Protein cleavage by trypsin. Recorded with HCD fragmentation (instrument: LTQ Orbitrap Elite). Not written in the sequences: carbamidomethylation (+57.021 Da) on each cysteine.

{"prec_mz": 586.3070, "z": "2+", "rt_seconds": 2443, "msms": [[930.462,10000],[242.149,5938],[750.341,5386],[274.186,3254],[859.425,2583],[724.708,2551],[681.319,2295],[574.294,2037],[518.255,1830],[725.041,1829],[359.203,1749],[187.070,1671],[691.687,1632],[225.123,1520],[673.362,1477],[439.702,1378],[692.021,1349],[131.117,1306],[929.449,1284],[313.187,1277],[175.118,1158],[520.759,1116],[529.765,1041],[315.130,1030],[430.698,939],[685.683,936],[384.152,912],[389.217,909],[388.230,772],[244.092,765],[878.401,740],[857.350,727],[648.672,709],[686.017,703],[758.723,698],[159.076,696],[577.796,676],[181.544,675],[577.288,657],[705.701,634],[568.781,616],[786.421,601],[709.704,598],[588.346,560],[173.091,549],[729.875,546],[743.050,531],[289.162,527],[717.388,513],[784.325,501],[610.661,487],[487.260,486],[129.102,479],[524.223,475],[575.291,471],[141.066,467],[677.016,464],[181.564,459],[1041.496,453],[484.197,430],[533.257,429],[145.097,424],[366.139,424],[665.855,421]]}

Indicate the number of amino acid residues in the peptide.
A total of 11 residues.

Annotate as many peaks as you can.
175.118 y1 +R; 359.203 y3 +PS; 487.260 y4 +Q; 574.294 y5 +S; 673.362 y6 +V; 859.425 y8 +GE; 930.462 y9 +A; 529.765 y10++ +Q; 242.149 b2 +IQ; 313.187 b3 +A; 1041.496 y10-NH3; 520.759 y10-H2O++; 225.123 b2-NH3; 577.796 p-NH3++

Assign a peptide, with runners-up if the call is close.
IQAGEVSQPSR, confident

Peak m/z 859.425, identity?
m/z 859.425 is labelled y8, which refers to the last 8 residues (GEVSQPSR), charge 1+.

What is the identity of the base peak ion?
The peak at m/z 930.462 is the ion y9, which here means the last 9 residues (AGEVSQPSR), charge 1+.

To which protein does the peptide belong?
Partner of Y14 and mago (Pym1, Q8CHP5), residues 170 to 180.